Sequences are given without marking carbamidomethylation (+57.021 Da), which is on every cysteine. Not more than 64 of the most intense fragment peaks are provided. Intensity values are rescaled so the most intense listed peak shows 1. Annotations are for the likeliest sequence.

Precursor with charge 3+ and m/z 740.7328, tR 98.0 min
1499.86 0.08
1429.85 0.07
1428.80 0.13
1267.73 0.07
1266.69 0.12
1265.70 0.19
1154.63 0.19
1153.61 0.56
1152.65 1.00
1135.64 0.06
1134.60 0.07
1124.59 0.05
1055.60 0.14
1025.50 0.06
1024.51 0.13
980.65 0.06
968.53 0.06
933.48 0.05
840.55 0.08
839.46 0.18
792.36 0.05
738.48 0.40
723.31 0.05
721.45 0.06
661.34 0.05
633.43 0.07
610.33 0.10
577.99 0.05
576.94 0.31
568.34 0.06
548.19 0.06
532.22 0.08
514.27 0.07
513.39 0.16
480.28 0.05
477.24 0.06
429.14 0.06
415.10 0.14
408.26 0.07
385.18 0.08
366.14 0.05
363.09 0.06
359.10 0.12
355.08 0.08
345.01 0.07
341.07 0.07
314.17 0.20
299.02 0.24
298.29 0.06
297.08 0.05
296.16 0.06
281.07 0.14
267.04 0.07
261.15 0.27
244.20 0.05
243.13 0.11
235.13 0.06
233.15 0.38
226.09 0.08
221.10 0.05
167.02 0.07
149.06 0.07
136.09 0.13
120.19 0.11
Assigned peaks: 513.39 -> y4, 738.48 -> y6 +PQ, 839.46 -> y7 +T, 968.53 -> y8 +E, 1055.60 -> y9 +S, 1152.65 -> y10 +P, 576.94 -> y10^2, 385.18 -> y10^3, 1265.70 -> y11 +L, 633.43 -> y11^2, 1428.80 -> y12 +Y, 1499.86 -> y13 +A, 980.65 -> y17^2, 261.15 -> b2 +IF, 408.26 -> b3 +F, 792.36 -> b7, 1134.60 -> y10-18, 243.13 -> b2-18, 233.15 -> a2, 120.19 -> F immonium, 136.09 -> Y immonium, 514.27 -> y4 isotope, 840.55 -> y7 isotope, 1153.61 -> y10 isotope, 1266.69 -> y11 isotope, 1429.85 -> y12 isotope
Likeliest peptide: IFFANQAYLPSETPQPLRK [99%]
Mods: none
Error: +1.2 ppm
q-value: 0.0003
Stretches of unproven order: I1-F2, A4-Q6, P14-Q15, P16-K19

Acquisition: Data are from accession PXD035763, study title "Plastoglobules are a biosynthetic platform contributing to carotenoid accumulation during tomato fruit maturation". The sample was sourced from Solanum lycopersicum. Experimental condition: strain: Micro-Tom; material: fruit plastoglobules. Proteolysis was carried out with trypsin. Acquisition was done on Orbitrap Exploris 480. Expect fragment mass errors of up to 0.5 m/z.